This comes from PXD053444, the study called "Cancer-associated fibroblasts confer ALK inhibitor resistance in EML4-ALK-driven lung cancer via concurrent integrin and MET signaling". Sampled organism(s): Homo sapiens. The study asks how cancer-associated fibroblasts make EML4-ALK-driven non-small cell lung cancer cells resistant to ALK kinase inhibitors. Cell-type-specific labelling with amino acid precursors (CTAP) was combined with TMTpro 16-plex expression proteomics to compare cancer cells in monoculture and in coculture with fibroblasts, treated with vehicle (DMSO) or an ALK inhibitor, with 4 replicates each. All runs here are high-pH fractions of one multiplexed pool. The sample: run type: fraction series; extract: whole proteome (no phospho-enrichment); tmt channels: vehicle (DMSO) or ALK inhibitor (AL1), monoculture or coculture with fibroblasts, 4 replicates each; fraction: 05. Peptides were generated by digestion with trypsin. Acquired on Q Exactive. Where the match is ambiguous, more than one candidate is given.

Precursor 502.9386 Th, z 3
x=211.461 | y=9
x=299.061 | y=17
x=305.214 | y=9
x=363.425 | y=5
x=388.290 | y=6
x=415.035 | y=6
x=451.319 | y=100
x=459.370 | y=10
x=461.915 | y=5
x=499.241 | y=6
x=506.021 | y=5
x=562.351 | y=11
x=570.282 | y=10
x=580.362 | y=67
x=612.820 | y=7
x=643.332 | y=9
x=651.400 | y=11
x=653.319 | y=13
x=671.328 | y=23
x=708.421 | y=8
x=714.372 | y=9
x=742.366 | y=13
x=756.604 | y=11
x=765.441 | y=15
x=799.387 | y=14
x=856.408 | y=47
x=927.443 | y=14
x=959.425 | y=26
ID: RMGPGATAGGAEK(tmtpro) - 99%
Chemical formula: C56[13C]7H108N18[15N]2O20S | Protein: Ras-related protein Rab-1A (RAB1A, P62820) | Species: Homo sapiens | Precursor neutral mass: 1505.794 Da | Residues whose order the peaks leave open: R1-G5
What each peak is:
tag ion: 305.21
y1: 451.32
b5: 499.24
y2-H2O: 562.35
b6: 570.28
y2: 580.36
a7: 643.33
y3: 651.40
b7-H2O: 653.32
b7: 671.33
y4: 708.42
a8: 714.37
b8: 742.37
y5: 765.44
b9: 799.39
b10: 856.41
b11: 927.44